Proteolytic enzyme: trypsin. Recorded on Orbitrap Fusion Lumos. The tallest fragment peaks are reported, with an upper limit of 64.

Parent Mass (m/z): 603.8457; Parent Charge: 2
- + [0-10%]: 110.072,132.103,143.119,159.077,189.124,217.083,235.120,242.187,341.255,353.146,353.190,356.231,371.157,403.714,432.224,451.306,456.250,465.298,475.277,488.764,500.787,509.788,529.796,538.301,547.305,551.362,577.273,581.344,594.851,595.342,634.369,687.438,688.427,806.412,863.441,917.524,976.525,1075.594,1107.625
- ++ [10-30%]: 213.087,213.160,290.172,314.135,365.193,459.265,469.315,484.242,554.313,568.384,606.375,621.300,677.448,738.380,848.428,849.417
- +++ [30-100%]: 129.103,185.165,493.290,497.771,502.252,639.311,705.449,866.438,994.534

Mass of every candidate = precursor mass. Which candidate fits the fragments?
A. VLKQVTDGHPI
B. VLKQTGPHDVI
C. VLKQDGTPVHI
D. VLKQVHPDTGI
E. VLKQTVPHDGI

D.

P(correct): 0.99
Marked peaks: y5 at 502.252 | y9 at 994.534 | a2 at 185.165 | b6 at 705.449 | y9²⁺ at 497.771 | int. KQVH at 493.290 | y8 at 866.438 | y6 at 639.311 | y10²⁺ at 554.313 | b2 at 213.160 | y8-NH3 at 849.417 | y3 at 290.172 | a6 at 677.448 | int. PDT at 314.135 | y6-H2O at 621.300 | b4 at 469.315 | y5-H2O at 484.242 | y7 at 738.380 | b8²⁺ at 459.265 | b5 at 568.384 | int. QVH at 365.193 | y8-H2O at 848.428 | int. PD at 213.087 | int. LK at 242.187 | y10 at 1107.625 | int. PDTG at 371.157 | y2 at 189.124 | b9²⁺ at 509.788 | y9-H2O²⁺ at 488.764 | int. HP at 235.120 | y9-H2O at 976.525 | b10²⁺ at 538.301 | y1 at 132.103 | immonium H at 110.072 | b8 at 917.524 | int. TG at 159.077 | int. KQV at 356.231 | b3 at 341.255 | b9-H2O²⁺ at 500.787 | b4-H2O at 451.306 | b10 at 1075.594 | b6-H2O at 687.438 | int. DT at 217.083 | b5-NH3 at 551.362